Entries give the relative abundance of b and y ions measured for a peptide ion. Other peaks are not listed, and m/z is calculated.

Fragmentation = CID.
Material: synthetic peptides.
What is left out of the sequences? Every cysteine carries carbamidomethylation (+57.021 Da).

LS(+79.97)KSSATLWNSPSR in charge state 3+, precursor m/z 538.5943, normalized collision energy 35
175.119	2	y1
262.151	3	y2
281.090	7	b2
327.647	3	b6++
359.204	35	y3
373.683	35	y6++
378.170	3	b7++
409.185	3	b3
430.225	19	y7++
434.712	28	b8++
446.236	71	y4
480.749	11	y8++
496.217	5	b4
516.267	35	y9++
527.752	36	b9++
559.783	3	y10++
560.279	100	y5
583.249	1	b5
584.774	39	b10++
603.299	3	y11++
628.290	14	b11++
654.286	3	b6
667.347	3	y12++
676.816	4	b12++
720.332	2	b13++
746.358	50	y6
755.333	8	b7
859.442	3	y7
868.418	16	b8

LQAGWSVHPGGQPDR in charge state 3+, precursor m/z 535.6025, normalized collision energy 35
242.150	10	b2
313.187	3	b3
363.680	2	y7++
432.210	1	y8++
517.264	1	b10++
525.260	7	y10++
618.299	2	y11++
646.810	20	y12++
682.329	100	y13++
726.353	2	y7
746.358	2	y14++

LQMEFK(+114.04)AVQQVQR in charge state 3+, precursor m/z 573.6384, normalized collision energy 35
175.119	3	y1
201.627	1	y3++
242.150	23	b2
303.178	7	y2
329.685	4	y5++
373.190	4	b3
379.219	4	y6++
402.246	12	y3
414.738	3	y7++
446.223	2	b6++
481.742	3	b7++
502.233	7	b4
530.305	25	y4
531.276	13	b8++
535.807	12	y8++
595.305	4	b9++
609.341	18	y9++
649.301	9	b5
658.363	34	y5
659.335	16	b10++
673.862	21	y10++
708.869	5	b11++
739.383	100	y11++
757.432	6	y6
772.898	6	b12++
803.412	9	y12++
828.469	6	y7
891.439	3	b6
962.476	5	b7
1061.545	3	b8

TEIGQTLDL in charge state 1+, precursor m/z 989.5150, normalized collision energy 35
344.182	3	b3
401.203	2	b4
461.261	3	y4
529.262	17	b5
589.319	6	y5
630.309	25	b6
646.341	22	y6
743.393	49	b7
759.425	68	y7
858.420	100	b8

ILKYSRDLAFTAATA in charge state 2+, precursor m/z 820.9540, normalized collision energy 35
434.225	8	y5
518.334	4	b4
530.811	2	b9++
562.291	2	y11++
581.293	11	y6
604.345	7	b10++
605.366	3	b5
643.822	5	y12++
652.330	14	y7
654.869	17	b11++
690.388	48	b12++
707.870	18	y13++
725.906	100	b13++
761.467	7	b6
764.412	5	y14++
765.414	7	y8
776.430	99	b14++
876.494	9	b7
880.441	2	y9
989.578	17	b8
1036.542	1	y10
1060.615	28	b9
1123.574	4	y11
1207.683	36	b10
1286.638	9	y12
1308.731	9	b11
1379.768	4	b12
1414.733	2	y13
1450.805	3	b13

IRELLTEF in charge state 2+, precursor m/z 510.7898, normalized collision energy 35
166.086	37	y1
270.192	4	b2
295.129	13	y2
313.205	1	b5++
363.729	6	b6++
396.177	32	y3
399.235	7	b3
428.250	61	b7++
454.248	3	y7++
625.403	56	b5
726.451	48	b6
751.387	4	y6
855.493	100	b7

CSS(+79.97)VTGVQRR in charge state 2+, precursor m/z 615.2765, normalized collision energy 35
248.070	1	b2
308.188	5	y5++
331.220	2	y2
358.712	23	y6++
408.246	25	y7++
459.279	8	y3
491.745	19	y8++
535.261	5	y9++
558.347	100	y4
716.416	5	y6
815.485	2	y7

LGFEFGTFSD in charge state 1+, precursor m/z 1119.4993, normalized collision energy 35
447.224	7	b4
469.193	2	y4
526.214	7	y5
594.292	28	b5
651.314	15	b6
673.283	70	y6
752.361	46	b7
802.325	22	y7
899.430	100	b8
949.394	26	y8
986.462	46	b9
1006.415	26	y9

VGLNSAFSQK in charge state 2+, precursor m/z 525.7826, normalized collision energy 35
157.097	3	b2
270.181	12	b3
275.171	3	y2
362.203	42	y3
384.224	24	b4
391.196	4	y7++
447.738	58	y8++
471.256	11	b5
476.248	24	y9++
509.272	58	y4
542.293	8	b6
580.309	45	y5
667.341	72	y6
689.362	12	b7
776.394	5	b8
781.384	100	y7
894.468	21	y8
904.452	11	b9
951.489	39	y9

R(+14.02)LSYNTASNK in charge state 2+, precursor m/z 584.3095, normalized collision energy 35
261.156	18	y2
284.208	3	b2
324.677	1	b5++
348.188	29	y3
371.240	4	b3
375.201	7	b6++
399.193	1	y7++
410.719	2	b7++
419.225	7	y4
454.235	8	b8++
499.251	1	y9++
511.257	3	b9++
520.273	22	y5
534.303	12	b4
634.315	3	y6
648.346	25	b5
749.394	30	b6
797.379	4	y7
820.431	100	b7
884.411	4	y8
907.463	76	b8
997.495	7	y9
1021.506	49	b9